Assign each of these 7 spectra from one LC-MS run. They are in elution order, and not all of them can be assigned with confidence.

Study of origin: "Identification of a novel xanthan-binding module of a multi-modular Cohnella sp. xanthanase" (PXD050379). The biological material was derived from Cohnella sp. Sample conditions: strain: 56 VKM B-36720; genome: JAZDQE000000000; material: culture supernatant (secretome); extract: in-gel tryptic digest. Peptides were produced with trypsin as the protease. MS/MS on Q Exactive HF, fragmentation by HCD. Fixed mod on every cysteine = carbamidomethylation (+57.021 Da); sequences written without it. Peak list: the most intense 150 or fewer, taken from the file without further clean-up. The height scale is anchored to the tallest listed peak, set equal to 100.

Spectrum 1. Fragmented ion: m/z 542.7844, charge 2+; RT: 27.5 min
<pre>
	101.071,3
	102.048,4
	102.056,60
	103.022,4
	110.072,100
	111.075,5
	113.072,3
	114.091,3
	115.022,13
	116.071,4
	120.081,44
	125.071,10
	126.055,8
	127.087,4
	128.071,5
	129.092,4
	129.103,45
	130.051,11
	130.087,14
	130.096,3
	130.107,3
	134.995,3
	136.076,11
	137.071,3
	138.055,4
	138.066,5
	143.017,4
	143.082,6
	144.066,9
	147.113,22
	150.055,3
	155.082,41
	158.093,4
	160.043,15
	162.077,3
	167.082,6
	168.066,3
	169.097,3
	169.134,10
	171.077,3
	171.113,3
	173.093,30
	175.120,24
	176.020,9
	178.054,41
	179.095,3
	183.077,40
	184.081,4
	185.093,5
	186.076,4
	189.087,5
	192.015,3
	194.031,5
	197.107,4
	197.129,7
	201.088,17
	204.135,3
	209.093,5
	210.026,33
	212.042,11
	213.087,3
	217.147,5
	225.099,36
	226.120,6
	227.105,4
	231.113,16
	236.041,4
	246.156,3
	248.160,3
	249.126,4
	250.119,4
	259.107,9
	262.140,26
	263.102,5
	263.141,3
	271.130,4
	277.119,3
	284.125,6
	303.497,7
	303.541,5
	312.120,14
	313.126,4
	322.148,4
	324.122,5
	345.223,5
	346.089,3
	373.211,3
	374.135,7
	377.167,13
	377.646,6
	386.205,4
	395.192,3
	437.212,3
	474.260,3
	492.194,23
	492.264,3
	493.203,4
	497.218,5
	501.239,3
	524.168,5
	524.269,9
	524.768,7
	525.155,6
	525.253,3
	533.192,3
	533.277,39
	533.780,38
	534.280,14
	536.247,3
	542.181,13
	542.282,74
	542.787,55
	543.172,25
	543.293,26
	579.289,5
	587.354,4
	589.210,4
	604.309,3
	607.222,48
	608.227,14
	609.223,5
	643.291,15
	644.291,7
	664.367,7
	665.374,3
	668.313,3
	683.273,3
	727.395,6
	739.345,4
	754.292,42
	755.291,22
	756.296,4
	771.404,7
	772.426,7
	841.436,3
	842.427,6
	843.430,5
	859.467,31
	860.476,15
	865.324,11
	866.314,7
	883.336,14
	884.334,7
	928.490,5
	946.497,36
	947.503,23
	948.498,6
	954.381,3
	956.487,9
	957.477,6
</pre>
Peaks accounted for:
ion	m/z
y1 +R	175.120
y2 +A	246.156
y3 +V	345.223
y4 +E	474.260
y5 +L	587.354
y7 +NA	772.426
y8 +S	859.467
y9 +S	946.497
b2 +HS	225.099
b5 +SNA	497.218
b7 +LE	739.345
y1-NH3	158.093
y8-NH3	842.427
y9-H2O	928.490
a2	197.107
precursor-H2O^2	533.277
precursor^2	542.282
internal SNAL	386.205
imm E	102.056
imm H	110.072
imm H isotope	111.075
precursor-H2O^2 isotope	533.780
precursor-H2O^2 2nd isotope	534.280
precursor^2 isotope	542.787
precursor^2 2nd isotope	543.293
y8-NH3 isotope	843.430
y8 isotope	860.476
y9 isotope	947.503
y9 2nd isotope	948.498
Candidates:
1. HSSNALEVAR as its M+1 isotope (almost certain)
Theoretical neutral mass: 1082.5469 Da; Intensity explained: 36%; From protein: Homocysteine synthase (KB449_21880, A0ABT6TLA0)

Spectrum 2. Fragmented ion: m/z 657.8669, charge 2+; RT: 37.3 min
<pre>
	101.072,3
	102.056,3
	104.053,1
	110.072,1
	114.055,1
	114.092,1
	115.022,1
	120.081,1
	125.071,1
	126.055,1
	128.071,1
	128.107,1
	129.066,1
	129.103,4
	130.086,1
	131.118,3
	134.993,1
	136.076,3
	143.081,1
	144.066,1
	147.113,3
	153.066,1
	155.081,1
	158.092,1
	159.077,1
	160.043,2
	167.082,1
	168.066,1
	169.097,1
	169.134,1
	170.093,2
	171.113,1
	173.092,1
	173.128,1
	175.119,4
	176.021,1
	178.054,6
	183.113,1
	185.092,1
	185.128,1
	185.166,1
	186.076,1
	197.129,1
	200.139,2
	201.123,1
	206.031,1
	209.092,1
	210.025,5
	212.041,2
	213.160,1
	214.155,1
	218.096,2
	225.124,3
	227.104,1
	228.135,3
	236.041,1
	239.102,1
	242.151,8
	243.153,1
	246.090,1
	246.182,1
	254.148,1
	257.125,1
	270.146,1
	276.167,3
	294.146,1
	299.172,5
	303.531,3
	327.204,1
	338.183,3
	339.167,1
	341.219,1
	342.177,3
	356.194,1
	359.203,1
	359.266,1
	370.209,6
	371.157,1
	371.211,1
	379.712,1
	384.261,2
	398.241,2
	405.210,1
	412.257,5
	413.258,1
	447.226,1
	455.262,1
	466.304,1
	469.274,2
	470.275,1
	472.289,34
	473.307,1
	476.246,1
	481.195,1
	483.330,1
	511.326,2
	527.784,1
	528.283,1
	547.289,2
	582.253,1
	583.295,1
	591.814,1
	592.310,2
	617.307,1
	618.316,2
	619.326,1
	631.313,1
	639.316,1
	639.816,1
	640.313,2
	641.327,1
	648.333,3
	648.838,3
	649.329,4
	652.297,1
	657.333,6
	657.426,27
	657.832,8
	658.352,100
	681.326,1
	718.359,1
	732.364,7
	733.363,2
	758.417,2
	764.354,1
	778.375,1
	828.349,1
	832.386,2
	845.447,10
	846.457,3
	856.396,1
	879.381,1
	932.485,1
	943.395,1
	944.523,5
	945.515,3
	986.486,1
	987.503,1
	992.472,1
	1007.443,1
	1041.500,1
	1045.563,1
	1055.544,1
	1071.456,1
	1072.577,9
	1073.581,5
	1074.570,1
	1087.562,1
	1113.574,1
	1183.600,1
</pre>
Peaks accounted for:
ion	m/z
y1 +R	175.119
y2 +T	276.167
y3 +E	405.210
y4 +A	476.246
y5 +A	547.289
y6 +A	618.316
y7 +N	732.364
y8 +I	845.447
y9 +V	944.523
y10 +Q	1072.577
b2 +IQ	242.151
b3 +Q	370.209
b4 +V	469.274
y1-NH3	158.092
y10-NH3	1055.544
y10-H2O^2	527.784
y11-NH3	1183.600
y11-H2O^2	591.814
y11-NH3^2	592.310
b2-NH3	225.124
a2	214.155
internal NAA	257.125
internal INA	299.172
internal VIN	327.204
internal QVI	341.219
internal QQV	356.194
internal VINA	398.241
internal QVIN	455.262
imm Q	101.072
imm E	102.056
b2 isotope	243.153
b3 isotope	371.211
b4 isotope	470.275
y10-H2O^2 isotope	528.283
y7 isotope	733.363
y8 isotope	846.457
y10 isotope	1073.581
Candidates:
1. IQQVINAAAETR as its M+1 isotope (almost certain)
Theoretical neutral mass: 1312.7099 Da; Intensity explained: 24%; From protein: Ribonuclease J (rnj, A0A3D9KJY0)

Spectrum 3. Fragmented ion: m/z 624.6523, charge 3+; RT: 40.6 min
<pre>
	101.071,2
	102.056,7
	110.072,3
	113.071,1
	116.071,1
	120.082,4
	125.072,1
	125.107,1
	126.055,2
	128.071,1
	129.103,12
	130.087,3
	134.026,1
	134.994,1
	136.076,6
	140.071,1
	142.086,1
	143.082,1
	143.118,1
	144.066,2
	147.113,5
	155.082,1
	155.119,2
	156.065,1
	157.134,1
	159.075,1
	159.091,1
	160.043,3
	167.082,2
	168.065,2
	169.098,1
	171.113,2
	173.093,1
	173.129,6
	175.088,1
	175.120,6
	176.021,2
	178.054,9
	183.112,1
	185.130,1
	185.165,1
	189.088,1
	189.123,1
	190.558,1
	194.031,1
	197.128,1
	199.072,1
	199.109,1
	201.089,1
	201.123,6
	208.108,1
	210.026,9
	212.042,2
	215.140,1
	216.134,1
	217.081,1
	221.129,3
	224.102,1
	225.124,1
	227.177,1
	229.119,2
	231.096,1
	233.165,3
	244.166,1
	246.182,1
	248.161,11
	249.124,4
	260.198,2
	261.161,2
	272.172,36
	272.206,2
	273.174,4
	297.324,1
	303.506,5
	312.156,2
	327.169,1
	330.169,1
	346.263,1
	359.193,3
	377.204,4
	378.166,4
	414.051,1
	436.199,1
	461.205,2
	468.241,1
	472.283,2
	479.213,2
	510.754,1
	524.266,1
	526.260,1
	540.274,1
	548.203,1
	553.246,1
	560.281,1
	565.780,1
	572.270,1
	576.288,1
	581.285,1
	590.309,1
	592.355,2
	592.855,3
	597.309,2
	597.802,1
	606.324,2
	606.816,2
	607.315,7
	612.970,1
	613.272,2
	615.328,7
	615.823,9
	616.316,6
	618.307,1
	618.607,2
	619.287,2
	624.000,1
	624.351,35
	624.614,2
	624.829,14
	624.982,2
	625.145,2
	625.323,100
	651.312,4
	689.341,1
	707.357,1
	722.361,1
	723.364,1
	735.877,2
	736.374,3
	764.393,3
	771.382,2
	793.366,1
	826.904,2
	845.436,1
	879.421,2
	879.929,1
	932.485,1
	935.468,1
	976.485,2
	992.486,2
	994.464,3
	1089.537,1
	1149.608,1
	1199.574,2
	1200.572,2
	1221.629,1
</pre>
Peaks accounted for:
ion	m/z
y1 +R	175.120
y2 +P	272.172
y5 +TYD	651.312
y6 +I	764.393
y10	1149.608
y13^2 +PSH	735.877
y14^2 +A	771.382
y16^2 +SE	879.421
b2 +LS	201.123
b3 +E	330.169
b7	722.361
b10 +GQS	994.464
y15-H2O^2	826.904
b2-H2O	183.112
b3-H2O	312.156
b11-H2O	1089.537
a2	173.129
precursor-H2O^3	618.307
imm Q	101.071
imm E	102.056
imm H	110.072
imm Y	136.076
y2 isotope	273.174
b7 isotope	723.364
y13^2 isotope	736.374
y16^2 isotope	879.929
Candidates:
1. LSEAPSHGQSIITYDPR as its M+1 isotope (almost certain)
Theoretical neutral mass: 1869.9221 Da; Intensity explained: 22%; From protein: AAA family ATPase (KB449_31330, A0ABT6TTF9)

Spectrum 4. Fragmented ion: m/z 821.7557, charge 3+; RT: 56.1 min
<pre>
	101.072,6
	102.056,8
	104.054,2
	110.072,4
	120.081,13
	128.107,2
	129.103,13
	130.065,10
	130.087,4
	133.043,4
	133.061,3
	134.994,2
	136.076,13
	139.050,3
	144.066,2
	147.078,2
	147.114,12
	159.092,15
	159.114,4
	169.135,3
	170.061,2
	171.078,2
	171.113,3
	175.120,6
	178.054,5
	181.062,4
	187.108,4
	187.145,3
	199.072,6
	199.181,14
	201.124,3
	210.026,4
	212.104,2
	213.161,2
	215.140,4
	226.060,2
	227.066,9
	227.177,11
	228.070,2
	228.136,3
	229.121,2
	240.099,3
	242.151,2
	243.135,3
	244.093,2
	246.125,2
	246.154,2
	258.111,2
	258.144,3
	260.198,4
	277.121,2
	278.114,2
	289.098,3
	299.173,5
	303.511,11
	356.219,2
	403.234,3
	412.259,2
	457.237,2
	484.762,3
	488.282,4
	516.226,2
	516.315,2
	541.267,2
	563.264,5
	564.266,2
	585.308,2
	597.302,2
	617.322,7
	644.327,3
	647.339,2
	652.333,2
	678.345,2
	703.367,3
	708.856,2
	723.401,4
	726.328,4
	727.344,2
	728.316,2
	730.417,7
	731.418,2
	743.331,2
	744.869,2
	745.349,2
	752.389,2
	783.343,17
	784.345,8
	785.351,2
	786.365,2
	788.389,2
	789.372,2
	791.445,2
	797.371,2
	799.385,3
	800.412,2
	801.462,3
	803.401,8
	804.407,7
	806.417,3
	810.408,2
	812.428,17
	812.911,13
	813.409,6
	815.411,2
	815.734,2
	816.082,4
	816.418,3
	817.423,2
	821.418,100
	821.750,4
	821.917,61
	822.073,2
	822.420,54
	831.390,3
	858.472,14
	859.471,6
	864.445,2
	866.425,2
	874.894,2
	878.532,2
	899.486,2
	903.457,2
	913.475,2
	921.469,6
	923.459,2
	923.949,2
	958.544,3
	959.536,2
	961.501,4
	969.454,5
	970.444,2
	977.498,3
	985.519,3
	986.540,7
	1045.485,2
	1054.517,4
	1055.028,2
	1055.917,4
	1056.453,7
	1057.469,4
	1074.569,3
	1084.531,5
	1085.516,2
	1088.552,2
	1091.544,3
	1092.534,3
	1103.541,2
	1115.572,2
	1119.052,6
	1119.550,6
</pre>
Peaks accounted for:
ion	m/z
y1 +R	175.120
y2 +A	246.154
y4 +EI	488.282
y5 +E	617.322
y6 +L	730.417
y7 +A	801.462
y8 +G	858.472
y9 +Q	986.540
y10 +E	1115.572
y18^2	1054.517
y19^2 +E	1119.052
b2 +LL	227.177
b3 +E	356.219
b7	831.390
b13^2	803.401
y9-H2O^2	484.762
a2	199.181
precursor-NH3^3	816.082
internal GAL	242.151
imm Q	101.072
imm E	102.056
imm M	104.054
imm F	120.081
y6 isotope	731.418
precursor-NH3^3 isotope	816.418
y8 isotope	859.471
y19^2 isotope	1119.550
Candidates:
1. LLEM(+15.99)DNVKLD(+14.02)FEQGALEEIAR (about even)
2. LLEM(+15.99)D(+14.02)NVKLDFEQGALEEIAR (less likely)
3. LLEM(+15.99)DNVK(+14.02)LDFEQGALEEIAR (less likely)
The fragments leave the site open.
From protein: ATP-dependent Clp protease ATP-binding subunit ClpX (clpX, A0ABT6TDD7)

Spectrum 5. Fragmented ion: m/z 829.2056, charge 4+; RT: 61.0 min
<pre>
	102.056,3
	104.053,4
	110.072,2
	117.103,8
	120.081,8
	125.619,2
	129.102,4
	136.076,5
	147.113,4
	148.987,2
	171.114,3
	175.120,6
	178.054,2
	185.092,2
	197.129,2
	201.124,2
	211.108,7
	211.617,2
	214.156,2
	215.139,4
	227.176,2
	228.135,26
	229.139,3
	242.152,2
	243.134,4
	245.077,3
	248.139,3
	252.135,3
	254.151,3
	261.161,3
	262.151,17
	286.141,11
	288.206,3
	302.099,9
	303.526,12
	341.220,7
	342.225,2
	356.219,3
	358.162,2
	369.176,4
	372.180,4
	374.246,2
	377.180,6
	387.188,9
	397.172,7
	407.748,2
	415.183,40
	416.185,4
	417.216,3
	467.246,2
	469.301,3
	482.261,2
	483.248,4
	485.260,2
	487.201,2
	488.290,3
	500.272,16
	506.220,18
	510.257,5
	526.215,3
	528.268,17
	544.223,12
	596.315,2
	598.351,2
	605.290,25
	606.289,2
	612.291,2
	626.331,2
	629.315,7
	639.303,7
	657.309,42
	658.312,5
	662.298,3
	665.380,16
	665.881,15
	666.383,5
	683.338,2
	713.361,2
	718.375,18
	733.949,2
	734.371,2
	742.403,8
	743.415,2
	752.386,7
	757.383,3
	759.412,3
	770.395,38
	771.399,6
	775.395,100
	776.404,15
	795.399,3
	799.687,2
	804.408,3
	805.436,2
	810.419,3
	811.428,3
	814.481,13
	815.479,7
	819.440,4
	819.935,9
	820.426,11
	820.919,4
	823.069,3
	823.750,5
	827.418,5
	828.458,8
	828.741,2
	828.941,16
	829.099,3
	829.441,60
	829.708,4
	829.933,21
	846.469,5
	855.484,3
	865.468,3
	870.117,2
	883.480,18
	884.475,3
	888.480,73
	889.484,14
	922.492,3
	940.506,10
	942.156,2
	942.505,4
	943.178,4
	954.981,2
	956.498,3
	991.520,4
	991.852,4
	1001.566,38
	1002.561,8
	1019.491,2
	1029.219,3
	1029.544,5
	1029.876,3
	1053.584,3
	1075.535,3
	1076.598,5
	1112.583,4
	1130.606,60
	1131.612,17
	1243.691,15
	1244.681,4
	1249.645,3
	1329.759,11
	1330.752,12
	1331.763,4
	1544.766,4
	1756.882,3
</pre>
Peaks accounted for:
ion	m/z
y1 +R	175.120
y7	814.481
y7^2	407.748
y9 +YV	1076.598
y12 +PGV	1329.759
y12^2	665.380
y14^2 +GM	759.412
y26^3	942.156
b2 +VQ	228.135
b3 +L	341.220
b4 +F	488.290
b23^2	1249.645
b2-NH3	211.108
imm E	102.056
imm M	104.053
imm H	110.072
imm F	120.081
imm Y	136.076
b2 isotope	229.139
b3 isotope	342.225
y12^2 isotope	665.881
y12^2 2nd isotope	666.383
y7 isotope	815.479
y12 isotope	1330.752
y12 2nd isotope	1331.763
Candidates:
1. VQLFLSQPLHVAEAFNGMPGVYVPVKDTVR as its M+2 isotope (more likely than not)
2. VQLFLSQPLHVAEAFN(+0.98)GMPGVYVPVKDTVR as its M+1 isotope (less likely)
A deamidated peptide is hard to tell from a heavier isotope of the unmodified one.
From protein: ATP synthase subunit beta (atpD, A0ABT6TWT1)

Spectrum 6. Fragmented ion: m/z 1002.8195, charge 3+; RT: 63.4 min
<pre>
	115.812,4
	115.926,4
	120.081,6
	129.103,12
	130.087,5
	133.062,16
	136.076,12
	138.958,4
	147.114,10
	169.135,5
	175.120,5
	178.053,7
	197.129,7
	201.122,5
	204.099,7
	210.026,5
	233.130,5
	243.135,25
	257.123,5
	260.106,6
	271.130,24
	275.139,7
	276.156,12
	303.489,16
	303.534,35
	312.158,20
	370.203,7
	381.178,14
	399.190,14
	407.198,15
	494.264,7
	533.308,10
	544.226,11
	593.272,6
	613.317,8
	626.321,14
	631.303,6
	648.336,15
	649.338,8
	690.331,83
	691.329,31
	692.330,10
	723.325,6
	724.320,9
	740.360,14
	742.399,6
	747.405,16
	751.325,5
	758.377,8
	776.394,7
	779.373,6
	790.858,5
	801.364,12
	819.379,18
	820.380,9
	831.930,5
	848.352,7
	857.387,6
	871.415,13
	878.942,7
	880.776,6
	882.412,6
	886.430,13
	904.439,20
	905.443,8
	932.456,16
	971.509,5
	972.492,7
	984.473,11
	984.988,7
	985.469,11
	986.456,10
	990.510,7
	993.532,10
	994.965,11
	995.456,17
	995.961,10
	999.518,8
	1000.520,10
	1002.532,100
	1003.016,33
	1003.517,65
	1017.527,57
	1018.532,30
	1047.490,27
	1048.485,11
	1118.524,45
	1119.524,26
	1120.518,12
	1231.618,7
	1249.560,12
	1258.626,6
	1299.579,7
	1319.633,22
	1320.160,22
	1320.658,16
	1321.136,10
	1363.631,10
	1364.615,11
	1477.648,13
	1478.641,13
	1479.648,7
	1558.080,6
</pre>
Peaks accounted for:
ion	m/z
y1 +K	147.114
y2 +E	276.156
y3 +M	407.198
y3^2	204.099
y4 +W	593.272
y5 +P	690.331
y6 +E	819.379
y7 +L	932.456
y8 +D	1047.490
y9 +A	1118.524
y10 +M	1249.560
y17^2	995.456
b2 +(+42.01)-DI	271.130
b3 +V	370.203
b5 +DK	613.317
b6 +Y	776.394
b7 +Q	904.439
b8 +I	1017.527
y1-H2O	129.103
y1-NH3	130.087
y6-H2O	801.364
y12-NH3^2	724.320
y17-H2O^2	986.456
b6-H2O	758.377
b7-H2O	886.430
b8-H2O	999.518
b8-NH3	1000.520
a2	243.135
internal SI	201.122
internal KYQI	533.308
internal EPWM	544.226
imm Y	136.076
y5 isotope	691.329
y5 2nd isotope	692.330
y6 isotope	820.380
b7 isotope	905.443
y17^2 isotope	995.961
b8 isotope	1018.532
y8 isotope	1048.485
y9 isotope	1119.524
y9 2nd isotope	1120.518
Candidates:
1. (+42.01)-DIVDKYQIPIDSINTMADLEPWMEK (highly likely)
Theoretical neutral mass: 3005.4402 Da; Intensity explained: 47%; From protein: ABC transporter substrate-binding protein (KB449_19570, A0ABT6TMN1)

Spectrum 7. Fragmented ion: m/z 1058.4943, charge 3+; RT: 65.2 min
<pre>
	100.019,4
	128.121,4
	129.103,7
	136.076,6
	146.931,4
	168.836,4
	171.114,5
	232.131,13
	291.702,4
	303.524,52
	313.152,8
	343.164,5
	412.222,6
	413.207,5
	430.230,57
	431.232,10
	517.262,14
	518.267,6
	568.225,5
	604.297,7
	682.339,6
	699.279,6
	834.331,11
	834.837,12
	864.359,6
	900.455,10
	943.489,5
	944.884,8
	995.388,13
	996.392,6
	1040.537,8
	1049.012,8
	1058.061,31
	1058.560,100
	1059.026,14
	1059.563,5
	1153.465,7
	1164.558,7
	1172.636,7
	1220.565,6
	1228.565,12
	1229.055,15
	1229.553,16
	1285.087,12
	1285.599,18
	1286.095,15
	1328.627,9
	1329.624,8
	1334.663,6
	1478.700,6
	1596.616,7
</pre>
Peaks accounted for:
ion	m/z
y2 +NV	232.131
y4 +PT	430.230
y5 +S	517.262
y6 +S	604.297
y11	1172.636
y27^2	1478.700
b7	864.359
b8 +M	995.388
b10 +SA	1153.465
b12^2 +DE	699.279
b14 +AQ	1596.616
b15^2 +A	834.331
b22^2	1228.565
b23^2 +I	1285.087
b24^2 +S	1328.627
y4-H2O	412.222
y4-NH3	413.207
b10-H2O^2	568.225
internal GL	171.114
internal PTN	313.152
imm Y	136.076
y4 isotope	431.232
y5 isotope	518.267
b15^2 isotope	834.837
b8 isotope	996.392
b23^2 isotope	1285.599
b23^2 2nd isotope	1286.095
Candidates:
1. DTDRDNFMSADEAQAYGLIDKVISSPTNV as its M+1 isotope (highly likely)
Theoretical neutral mass: 3171.4666 Da; Intensity explained: 46%; From protein: ATP-dependent Clp protease proteolytic subunit (clpP, A0ABT6TET7)